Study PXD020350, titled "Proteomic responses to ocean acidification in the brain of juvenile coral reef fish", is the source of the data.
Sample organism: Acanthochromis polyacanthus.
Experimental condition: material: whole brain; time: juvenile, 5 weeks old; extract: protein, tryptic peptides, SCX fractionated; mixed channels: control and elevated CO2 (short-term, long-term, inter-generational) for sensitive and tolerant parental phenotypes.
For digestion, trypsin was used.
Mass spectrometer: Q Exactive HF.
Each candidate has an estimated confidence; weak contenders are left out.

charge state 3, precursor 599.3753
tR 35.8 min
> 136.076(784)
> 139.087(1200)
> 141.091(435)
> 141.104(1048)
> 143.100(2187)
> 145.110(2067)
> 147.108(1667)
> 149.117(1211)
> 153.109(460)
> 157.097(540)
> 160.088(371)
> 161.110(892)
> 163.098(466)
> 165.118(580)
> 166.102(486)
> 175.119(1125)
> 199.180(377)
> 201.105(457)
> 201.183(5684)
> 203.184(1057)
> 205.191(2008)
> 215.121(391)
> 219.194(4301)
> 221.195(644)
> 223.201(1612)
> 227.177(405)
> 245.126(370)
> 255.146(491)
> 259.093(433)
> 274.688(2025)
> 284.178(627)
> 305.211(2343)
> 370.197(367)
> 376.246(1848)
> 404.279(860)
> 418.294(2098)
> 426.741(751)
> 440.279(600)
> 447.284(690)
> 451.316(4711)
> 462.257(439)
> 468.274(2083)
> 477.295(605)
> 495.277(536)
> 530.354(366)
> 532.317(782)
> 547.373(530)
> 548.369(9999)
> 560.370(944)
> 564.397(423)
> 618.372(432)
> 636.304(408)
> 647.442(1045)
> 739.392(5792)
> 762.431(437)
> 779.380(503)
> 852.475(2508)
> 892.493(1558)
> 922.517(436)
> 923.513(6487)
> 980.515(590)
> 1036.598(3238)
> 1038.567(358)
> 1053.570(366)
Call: [iTRAQ8plex]-ATFDIALIVPK[iTRAQ8plex]
Estimated probability: 99%
Modifications: an iTRAQ 8-plex tag on the N-terminus and an iTRAQ 8-plex tag on K11
Formula: C71[13C]14H142N18[15N]2O21
Backbone bonds with an ion: 9 of 10
From protein: Aminopeptidase (A0A3Q1G8D2)
Precursor neutral mass: 1795.104 Da
Order taken from the database: F3-D4
Peaks accounted for:
> 136.076(784) ?
> 139.087(1200) ?
> 141.091(435) ?
> 141.104(1048) ?
> 143.100(2187) ?
> 145.110(2067) ?
> 147.108(1667) ?
> 149.117(1211) ?
> 153.109(460) ?
> 157.097(540) ?
> 160.088(371) ?
> 161.110(892) ?
> 163.098(466) ?
> 165.118(580) ?
> 166.102(486) ?
> 175.119(1125) ?
> 199.180(377) internal LI-CO
> 201.105(457) ?
> 201.183(5684) ?
> 203.184(1057) ?
> 205.191(2008) ?
> 215.121(391) ?
> 219.194(4301) ?
> 221.195(644) ?
> 223.201(1612) ?
> 227.177(405) internal LI
> 245.126(370) ?
> 255.146(491) ?
> 259.093(433) ?
> 274.688(2025) y2^2
> 284.178(627) ?
> 305.211(2343) whole tag
> 370.197(367) ?
> 376.246(1848) b1
> 404.279(860) ?
> 418.294(2098) ?
> 426.741(751) ?
> 440.279(600) ?
> 447.284(690) ?
> 451.316(4711) y1
> 462.257(439) ?
> 468.274(2083) ?
> 477.295(605) b2
> 495.277(536) ?
> 530.354(366) ?
> 532.317(782) ?
> 547.373(530) ?
> 548.369(9999) y2
> 560.370(944) ?
> 564.397(423) ?
> 618.372(432) ?
> 636.304(408) ?
> 647.442(1045) y3
> 739.392(5792) b4
> 762.431(437) ?
> 779.380(503) ?
> 852.475(2508) b5
> 892.493(1558) ?
> 922.517(436) ?
> 923.513(6487) b6
> 980.515(590) ?
> 1036.598(3238) b7
> 1038.567(358) ?
> 1053.570(366) ?